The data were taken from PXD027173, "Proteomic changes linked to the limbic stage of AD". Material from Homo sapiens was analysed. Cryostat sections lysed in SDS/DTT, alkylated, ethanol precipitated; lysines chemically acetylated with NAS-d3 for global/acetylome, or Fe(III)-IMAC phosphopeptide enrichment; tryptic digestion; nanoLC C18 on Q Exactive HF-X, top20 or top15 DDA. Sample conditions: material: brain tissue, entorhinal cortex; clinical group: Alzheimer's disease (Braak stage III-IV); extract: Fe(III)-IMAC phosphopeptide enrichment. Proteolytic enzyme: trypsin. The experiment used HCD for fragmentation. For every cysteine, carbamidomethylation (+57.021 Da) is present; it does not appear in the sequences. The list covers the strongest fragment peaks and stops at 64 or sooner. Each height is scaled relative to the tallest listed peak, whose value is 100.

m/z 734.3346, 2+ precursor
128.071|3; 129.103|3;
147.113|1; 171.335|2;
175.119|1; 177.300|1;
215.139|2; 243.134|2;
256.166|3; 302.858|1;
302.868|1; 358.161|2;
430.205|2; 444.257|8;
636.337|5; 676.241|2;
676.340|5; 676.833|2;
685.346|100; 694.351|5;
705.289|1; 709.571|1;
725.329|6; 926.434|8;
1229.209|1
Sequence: ARSDEGQLS[Phospho]PATR
Certainty: probable
Alternatives: none close
Modifications: phosphorylation on S9 | Mass error: +2.2 ppm | Share of listed intensity explained: 74% | Backbone bonds with an ion: 3 of 12 | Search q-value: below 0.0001 | Protein match: Plectin (PLEC, Q15149) | Residues: 712-724 | Measured neutral mass: 1466.655 Da
Annotation: 175.119 is y1, 444.257 is y4, 430.205 is b4, 926.434 is b9-H3PO4, 685.346 is precursor-H3PO4^2, 725.329 is precursor-H2O^2